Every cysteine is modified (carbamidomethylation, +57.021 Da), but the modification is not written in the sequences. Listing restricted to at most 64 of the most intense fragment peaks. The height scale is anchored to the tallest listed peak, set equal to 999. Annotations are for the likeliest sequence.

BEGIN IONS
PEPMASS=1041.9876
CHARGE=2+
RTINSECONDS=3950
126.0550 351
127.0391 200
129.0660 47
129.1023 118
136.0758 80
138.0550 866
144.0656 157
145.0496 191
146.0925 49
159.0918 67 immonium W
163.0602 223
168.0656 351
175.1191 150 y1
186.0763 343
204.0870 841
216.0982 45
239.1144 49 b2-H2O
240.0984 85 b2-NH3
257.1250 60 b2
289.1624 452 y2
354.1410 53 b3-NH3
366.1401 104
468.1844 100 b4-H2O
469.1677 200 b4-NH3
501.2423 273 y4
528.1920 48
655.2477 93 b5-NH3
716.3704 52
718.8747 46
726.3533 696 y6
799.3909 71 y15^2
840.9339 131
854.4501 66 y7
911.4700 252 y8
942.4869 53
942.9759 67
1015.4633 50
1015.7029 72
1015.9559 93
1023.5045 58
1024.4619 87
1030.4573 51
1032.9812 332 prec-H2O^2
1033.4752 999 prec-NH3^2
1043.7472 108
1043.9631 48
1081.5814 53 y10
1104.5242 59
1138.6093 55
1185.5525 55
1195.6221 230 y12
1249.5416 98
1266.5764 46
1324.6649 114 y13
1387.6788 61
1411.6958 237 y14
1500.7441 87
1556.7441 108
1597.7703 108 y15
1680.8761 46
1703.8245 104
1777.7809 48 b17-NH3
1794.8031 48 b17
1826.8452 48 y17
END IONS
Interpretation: QQNDWSEGGGIGKPQPDNR (confident)
Modifications: none; Molecular formula: C86H131N29O32; Calculated monoisotopic mass: 2081.9515 Da; Error: +4.4 ppm; Bonds covered: 12 of 18; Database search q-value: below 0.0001; Source protein: C-type lectin (767624, Q06FJ6); Residues: 143-161; Taxon: Bombyx mori

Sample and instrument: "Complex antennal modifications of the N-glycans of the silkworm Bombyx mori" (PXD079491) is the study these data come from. The analysed material came from Bombyx mori. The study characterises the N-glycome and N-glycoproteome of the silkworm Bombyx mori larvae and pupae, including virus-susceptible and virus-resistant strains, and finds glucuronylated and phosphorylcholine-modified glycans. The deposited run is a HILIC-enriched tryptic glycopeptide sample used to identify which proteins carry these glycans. Experimental condition: extract: HILIC glycopeptide enrichment, trypsin in-solution digest. Digestion was done with trypsin. For these measurements the instrument was Q Exactive HF and fragmentation was done by HCD.